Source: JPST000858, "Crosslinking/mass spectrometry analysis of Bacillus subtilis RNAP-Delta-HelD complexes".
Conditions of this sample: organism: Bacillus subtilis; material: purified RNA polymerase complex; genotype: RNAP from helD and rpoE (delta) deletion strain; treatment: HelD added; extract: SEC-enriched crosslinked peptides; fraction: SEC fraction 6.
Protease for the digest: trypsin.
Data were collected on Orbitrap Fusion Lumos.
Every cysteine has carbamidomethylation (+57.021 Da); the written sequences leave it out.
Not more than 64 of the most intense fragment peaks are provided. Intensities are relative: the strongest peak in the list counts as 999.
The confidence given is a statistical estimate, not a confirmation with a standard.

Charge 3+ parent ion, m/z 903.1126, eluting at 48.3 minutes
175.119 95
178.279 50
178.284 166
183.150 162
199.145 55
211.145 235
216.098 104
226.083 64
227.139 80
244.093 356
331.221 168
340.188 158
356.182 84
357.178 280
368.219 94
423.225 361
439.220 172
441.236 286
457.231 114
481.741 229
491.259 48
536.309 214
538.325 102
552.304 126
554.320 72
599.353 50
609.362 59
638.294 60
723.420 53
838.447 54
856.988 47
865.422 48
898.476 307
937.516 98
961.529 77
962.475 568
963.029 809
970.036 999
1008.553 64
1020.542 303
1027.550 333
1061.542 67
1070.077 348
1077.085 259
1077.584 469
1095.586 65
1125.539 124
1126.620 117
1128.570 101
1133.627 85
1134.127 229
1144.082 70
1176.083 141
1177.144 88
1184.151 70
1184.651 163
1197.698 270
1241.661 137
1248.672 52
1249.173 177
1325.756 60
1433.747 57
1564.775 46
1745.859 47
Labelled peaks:
175.119 y1+ +R
491.259 y4+ +TTN
638.294 y5+ +M(ox)
865.422 y7+ +NI
962.475 y8+ +P
481.741 y8++
1125.539 y9+ +Y
1176.083 y20++
244.093 b2+ +NE
357.178 b3+ +L
1745.859 b15+
898.476 y8-CH4SO+
1061.542 y9-CH4SO+
1144.082 y20-CH4SO++
226.083 b2-H2O+
1433.747 b13-H2O+
1564.775 b14-H2O+
216.098 a2+
340.188 internal-ELP
723.420 internal-PLIYHV
Best hit: NELPLIYHVDVASMYPNIM(ox)TTNR
Confidence: 0.90
Other candidates: none found
Mods: oxidation on M19
Elemental formula: C119H187N31O37S2
Precursor mass error: +0.5 ppm
Cleavages seen: 8 of 22
Precursor neutral mass: 2706.316 Da